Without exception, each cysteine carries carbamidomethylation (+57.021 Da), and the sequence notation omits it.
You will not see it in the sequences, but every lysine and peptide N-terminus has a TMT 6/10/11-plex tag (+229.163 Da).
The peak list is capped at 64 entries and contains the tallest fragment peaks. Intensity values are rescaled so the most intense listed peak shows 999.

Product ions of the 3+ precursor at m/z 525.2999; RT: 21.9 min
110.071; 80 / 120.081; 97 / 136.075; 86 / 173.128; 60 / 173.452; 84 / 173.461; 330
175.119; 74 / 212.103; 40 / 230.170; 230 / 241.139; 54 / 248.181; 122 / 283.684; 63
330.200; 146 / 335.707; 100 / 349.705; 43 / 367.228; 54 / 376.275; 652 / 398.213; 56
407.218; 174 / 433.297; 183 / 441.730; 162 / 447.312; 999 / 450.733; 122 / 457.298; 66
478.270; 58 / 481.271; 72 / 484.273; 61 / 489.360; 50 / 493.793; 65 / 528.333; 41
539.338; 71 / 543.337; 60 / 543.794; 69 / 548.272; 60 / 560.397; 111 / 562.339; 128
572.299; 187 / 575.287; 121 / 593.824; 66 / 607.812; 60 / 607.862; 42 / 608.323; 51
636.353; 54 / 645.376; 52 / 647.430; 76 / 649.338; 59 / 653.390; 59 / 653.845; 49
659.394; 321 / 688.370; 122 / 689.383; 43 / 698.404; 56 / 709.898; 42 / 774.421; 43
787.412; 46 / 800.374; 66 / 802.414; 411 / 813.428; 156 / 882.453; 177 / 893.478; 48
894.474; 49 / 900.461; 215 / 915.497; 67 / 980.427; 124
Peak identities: y1+ +K 376.275, y2+ +G 433.297, y3+ +E 562.339, y4+ +P 659.394, y4++ 330.200, b3+ +SEE 575.287, b4+ +L 688.370, b5+ +N 802.414, b6+ +L 915.497, a5+ 774.421, tag ion 230.170
Candidate: SEELNLPEGK (confidence 0.99)
Mods: only the fixed ones | Formula: C63[13C]8H118N14[15N]2O23 | Calculated monoisotopic mass: 1572.8765 Da | Mass error: +0.9 ppm | Cleavages seen: 7 of 9 | Protein match: Unconventional myosin-XVIIIa (MYO18A, Q92614) | Taxon: Homo sapiens | Observed mass: 1572.878 Da | Order not shown by the fragments: S1-E3

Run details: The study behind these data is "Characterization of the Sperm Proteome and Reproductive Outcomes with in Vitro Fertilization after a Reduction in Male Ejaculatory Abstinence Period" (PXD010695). Organism of origin: Homo sapiens. Recorded for this sample: material: sperm from semen; clinical group: normal. Proteins were proteolysed with trypsin. The measurements used Orbitrap Fusion as the mass spectrometer and HCD for fragmentation.